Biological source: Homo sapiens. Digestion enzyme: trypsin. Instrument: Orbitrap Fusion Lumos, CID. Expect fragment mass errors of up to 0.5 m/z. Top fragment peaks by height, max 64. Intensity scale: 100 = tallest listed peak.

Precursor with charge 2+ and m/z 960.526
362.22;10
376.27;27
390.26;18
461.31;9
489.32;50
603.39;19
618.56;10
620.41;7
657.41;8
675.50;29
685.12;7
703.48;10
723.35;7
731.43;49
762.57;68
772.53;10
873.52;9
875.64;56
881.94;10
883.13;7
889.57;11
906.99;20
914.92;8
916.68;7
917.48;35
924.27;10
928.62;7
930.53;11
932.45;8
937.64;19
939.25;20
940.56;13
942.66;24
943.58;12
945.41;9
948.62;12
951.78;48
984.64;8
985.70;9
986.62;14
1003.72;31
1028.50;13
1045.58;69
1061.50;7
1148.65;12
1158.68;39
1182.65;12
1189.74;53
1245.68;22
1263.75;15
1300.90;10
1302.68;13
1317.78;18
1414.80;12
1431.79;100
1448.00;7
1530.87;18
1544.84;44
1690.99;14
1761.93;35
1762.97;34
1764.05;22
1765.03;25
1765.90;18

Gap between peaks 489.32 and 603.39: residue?
Taking the difference yields 114.07, in agreement with asparagine (N), residue mass 114.04.

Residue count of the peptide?
The peptide is 12 residues long.

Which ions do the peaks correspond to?
376.27: y1
618.56: y3
675.50: y4
762.57: y5
875.64: y6
1003.72: y7
1189.74: y8
1317.78: y9
1431.79: y10
1530.87: y11
390.26: b1
489.32: b2
603.39: b3
731.43: b4
917.48: b5
1045.58: b6
1158.68: b7
1245.68: b8
1302.68: b9
1544.84: b11
657.41: y4-18
985.70: y7-18
986.62: y7-17
1028.50: b6-17
362.22: a1
461.31: a2
703.48: a4
889.57: a5
1414.80: y10-17 or b10-17
951.78: prec-18(2+)

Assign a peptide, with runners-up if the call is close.
[+229.1629]-C[+57.0215]VNQWQLSGELK[+229.1629]
Confidence in the match: firm

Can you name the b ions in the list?
b1, b2, b3, b4, b5, b6, b7, b8, b9 and b11.

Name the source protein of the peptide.
THO complex subunit 6 (THOC6, Q86W42), residues 279 to 290.